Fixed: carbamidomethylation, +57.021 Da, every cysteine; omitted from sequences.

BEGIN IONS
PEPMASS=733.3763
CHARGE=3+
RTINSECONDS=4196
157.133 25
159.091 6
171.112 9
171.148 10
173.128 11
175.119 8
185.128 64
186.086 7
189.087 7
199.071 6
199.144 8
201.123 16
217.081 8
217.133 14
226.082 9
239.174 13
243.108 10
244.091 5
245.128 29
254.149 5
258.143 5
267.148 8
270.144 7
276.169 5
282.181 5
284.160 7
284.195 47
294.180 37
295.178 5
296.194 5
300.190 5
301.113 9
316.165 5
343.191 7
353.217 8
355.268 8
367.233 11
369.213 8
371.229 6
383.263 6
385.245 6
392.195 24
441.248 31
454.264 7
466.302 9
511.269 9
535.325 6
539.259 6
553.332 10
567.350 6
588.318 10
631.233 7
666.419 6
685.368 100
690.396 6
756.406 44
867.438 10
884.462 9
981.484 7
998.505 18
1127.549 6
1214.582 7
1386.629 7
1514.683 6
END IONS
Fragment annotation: a2 at 157.13 | int AV at 171.11 | int VV-CO at 171.15 | int VT-CO at 173.13 | b2 at 185.13 | int GAG at 186.09 | int TS at 189.09 | int SE-H2O at 199.07 | int VV at 199.14 | int VT at 201.12 | int SE at 217.08 | int PF-CO at 217.13 | int EN-H2O at 226.08 | int NQ at 243.11 | int EN at 244.09 | int PF at 245.13 | int SIG at 258.14 | y2-H2O at 276.17 | int VVT-H2O at 282.18 | b3 at 284.20 | y2 at 294.18 | int VVT at 300.19 | int GAGD at 301.11 | int APF at 316.17 | y5²⁺ at 343.19 | a4 at 355.27 | int AVVT at 371.23 | b4 at 383.26 | int PFF at 392.20 | y3 at 441.25 | b5-H2O at 466.30 | b6-H2O at 553.33 | y4 at 588.32 | b7-H2O at 666.42 | y5 at 685.37 | y6 at 756.41 | y7-NH3 at 867.44 | y7 at 884.46 | y8-NH3 at 981.48 | y8 at 998.51 | y9 at 1127.55 | y10 at 1214.58 | y12 at 1386.63 | y14 at 1514.68
Candidate: LAVVTSIGAGDSENQAPFFFK (0.99)
Modifications: none
Calculated mass: 2197.1055 Da
Precursor error: +0.7 ppm
Source protein: NAD(P)-binding domain-containing protein (PHATRDRAFT_42659, B7FP35)
Protein positions: 158-178
Residues the ladder does not order: L1-A2, T5-I7, G8-A9, G10-D11, F20-K21

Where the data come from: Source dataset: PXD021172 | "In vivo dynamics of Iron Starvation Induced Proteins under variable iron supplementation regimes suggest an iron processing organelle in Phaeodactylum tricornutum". Sampled organism(s): Phaeodactylum tricornutum. The sample: material: cells. Cleavage enzyme: trypsin. The measurements were made on Q Exactive Plus.